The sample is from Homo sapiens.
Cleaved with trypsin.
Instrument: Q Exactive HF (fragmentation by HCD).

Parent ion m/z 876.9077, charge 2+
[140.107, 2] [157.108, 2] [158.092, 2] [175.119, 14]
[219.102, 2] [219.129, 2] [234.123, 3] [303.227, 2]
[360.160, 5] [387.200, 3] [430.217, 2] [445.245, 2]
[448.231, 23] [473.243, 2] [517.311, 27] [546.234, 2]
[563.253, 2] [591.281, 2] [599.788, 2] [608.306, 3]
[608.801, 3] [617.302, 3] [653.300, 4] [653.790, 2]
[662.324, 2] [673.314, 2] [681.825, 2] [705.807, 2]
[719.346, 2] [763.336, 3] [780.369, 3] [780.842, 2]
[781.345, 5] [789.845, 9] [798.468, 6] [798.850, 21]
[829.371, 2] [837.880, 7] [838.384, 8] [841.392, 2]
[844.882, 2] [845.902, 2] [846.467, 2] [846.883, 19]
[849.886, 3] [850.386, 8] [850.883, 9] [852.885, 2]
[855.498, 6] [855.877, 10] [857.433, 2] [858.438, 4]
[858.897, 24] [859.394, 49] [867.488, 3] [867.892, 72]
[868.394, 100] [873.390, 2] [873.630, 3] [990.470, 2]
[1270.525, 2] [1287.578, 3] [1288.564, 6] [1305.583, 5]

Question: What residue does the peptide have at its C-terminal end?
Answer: R = arginine.

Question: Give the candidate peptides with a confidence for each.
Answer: NFEESRDGRVDSWR
Match confidence: 0.99

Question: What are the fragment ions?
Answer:
  175.119 y1
  448.231 y3
  563.253 y4
  662.324 y5
  990.470 y8
  617.302 y10++
  681.825 y11++
  763.336 b6
  1305.583 b11
  653.300 b11++
  789.845 b13++
  157.108 y1-H2O
  158.092 y1-NH3
  430.217 y3-H2O
  546.234 y4-NH3
  857.433 y7-H2O
  858.438 y7-NH3
  608.306 y10-H2O++
  608.801 y10-NH3++
  673.314 y11-NH3++
  1287.578 b11-H2O
  1288.564 b11-NH3
  780.842 b13-H2O++
  781.345 b13-NH3++
  234.123 a2
  867.892 precursor-H2O++
  868.394 precursor-NH3++

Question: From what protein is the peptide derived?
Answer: DnaJ homolog subfamily C member 8 (DNAJC8, O75937), residues 211 to 224.

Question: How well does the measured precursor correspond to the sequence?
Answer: m/z (calc) = 876.9061; error = +1.9 ppm.